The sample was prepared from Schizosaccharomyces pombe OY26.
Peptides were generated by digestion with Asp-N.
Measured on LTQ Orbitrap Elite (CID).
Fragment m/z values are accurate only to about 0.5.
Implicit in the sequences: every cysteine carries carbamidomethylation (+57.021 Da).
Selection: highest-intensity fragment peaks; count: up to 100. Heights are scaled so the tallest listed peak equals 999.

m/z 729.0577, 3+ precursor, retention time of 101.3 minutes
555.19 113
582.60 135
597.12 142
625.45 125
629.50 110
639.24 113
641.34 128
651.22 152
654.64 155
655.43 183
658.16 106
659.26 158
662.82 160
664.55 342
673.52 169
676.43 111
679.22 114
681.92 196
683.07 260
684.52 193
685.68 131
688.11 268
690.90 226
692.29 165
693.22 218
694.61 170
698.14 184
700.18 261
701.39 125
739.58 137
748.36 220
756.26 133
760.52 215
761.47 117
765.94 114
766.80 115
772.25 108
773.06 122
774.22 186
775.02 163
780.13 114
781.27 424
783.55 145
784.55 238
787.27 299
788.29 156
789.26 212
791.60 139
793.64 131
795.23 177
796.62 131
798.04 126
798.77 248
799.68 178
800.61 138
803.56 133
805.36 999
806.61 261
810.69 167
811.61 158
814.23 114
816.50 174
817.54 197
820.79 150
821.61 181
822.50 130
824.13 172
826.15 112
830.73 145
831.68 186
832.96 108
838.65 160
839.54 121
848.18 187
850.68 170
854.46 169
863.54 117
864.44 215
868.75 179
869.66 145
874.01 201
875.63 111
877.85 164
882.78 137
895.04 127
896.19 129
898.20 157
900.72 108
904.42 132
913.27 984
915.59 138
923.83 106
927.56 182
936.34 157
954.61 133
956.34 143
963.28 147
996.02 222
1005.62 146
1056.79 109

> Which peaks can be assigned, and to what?
ion	m/z
y8+	748.36
y9+	805.36
y10+	904.42
b17++	913.27

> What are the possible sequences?
MKYLAAYLLLTVGGKDSPSAS [very high]